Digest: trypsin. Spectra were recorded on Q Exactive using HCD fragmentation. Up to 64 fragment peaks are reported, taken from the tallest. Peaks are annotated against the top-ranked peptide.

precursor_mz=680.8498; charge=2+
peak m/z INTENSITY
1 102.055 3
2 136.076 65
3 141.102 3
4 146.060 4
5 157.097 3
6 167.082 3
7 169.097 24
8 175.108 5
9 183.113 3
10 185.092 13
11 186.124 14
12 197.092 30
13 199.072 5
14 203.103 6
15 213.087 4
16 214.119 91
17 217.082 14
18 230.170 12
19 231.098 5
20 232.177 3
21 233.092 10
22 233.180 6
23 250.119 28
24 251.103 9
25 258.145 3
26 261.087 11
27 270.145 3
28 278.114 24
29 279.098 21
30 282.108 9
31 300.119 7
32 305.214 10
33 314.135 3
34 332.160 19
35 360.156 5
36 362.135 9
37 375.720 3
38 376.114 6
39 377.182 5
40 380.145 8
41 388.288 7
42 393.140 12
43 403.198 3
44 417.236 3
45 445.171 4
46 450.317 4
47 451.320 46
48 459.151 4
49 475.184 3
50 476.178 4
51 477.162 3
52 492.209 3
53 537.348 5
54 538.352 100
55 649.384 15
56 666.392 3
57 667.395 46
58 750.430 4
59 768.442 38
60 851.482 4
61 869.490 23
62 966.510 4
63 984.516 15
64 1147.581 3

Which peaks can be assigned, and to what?
102.06  Imm-E
136.08  Imm-Y
175.11  TT-CO internal
185.09  TT-H2O internal
186.12  a2
197.09  b2-NH3
199.07  DT-H2O internal
203.10  TT internal
213.09  TE-H2O internal
214.12  b2
217.08  DT internal
231.10  TE internal
250.12  NY-CO internal
251.10  YD-CO internal
278.11  NY internal
279.10  YD internal
305.21  tag ion
360.16  b3-NH3
362.14  YDT-H2O internal
375.72  y4-H2O 2+
377.18  b3
380.15  YDT internal
393.14  NYD internal
451.32  y1
475.18  b4-NH3
492.21  b4
538.35  y2
649.38  y3-H2O
667.40  y3
750.43  y4-H2O
768.44  y4
851.48  y5-H2O
869.49  y5
966.51  y6-H2O
984.52  y6
1147.58  y7

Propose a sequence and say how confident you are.
1. VNYDTTESK[+304.2071], probability 99%

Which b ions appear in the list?
b2, b3 and b4.

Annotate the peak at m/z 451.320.
It is y1 at m/z 451.320: the last residue (K), charge 1+.

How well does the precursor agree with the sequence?
The calculated m/z is 680.8494, so the error is +0.6 ppm.